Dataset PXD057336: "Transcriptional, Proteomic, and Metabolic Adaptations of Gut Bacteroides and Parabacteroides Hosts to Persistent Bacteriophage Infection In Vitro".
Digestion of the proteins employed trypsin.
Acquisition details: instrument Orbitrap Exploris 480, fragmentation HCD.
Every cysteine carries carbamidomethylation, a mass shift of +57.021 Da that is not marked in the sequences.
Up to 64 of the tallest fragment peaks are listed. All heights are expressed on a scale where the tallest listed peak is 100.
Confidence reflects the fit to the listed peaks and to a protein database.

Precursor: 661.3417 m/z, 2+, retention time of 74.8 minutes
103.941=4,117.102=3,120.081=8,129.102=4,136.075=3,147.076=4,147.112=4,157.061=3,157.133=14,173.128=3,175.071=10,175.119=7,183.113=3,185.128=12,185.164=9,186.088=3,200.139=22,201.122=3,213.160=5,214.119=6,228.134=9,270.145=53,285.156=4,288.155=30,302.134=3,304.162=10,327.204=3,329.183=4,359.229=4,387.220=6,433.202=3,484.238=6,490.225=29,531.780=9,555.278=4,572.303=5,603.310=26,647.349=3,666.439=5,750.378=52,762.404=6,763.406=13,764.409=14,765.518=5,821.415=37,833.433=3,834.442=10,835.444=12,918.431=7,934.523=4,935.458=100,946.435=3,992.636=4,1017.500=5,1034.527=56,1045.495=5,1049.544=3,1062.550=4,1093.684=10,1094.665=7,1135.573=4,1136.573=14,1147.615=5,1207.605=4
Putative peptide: SSIVNAFIGEER
Reliability: almost certain
Modified residues: none
Molecular formula: C57H92N16O20
Mass error: +1.1 ppm
Bond coverage: 10 of 11
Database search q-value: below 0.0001
Peak identities:
* 935.46 = y8
* 1034.53 = y9
* 270.15 = b3-H2O
* 750.38 = y6
* 821.42 = y7
* 288.16 = b3
* 490.23 = y4
* 603.31 = y5
* 304.16 = y2
* 175.07 = b2
* 185.16 = int. IV-CO
* 120.08 = F immonium
* 175.12 = y1
* 918.43 = y8-NH3
* 387.22 = b4
* 484.24 = b5-NH3
* 214.12 = int. VN
* 1017.50 = y9-NH3
* 213.16 = int. IV
* 572.30 = b6
* 1147.62 = y10
* 147.08 = a2
* 555.28 = b6-NH3
* 359.23 = a4
* 285.16 = int. VNA
* 433.20 = y3
* 183.11 = int. SI-H2O
* 327.20 = int. IVN
* 186.09 = int. NA
* 157.06 = b2-H2O
* 173.13 = int. SI-CO
* 201.12 = int. SI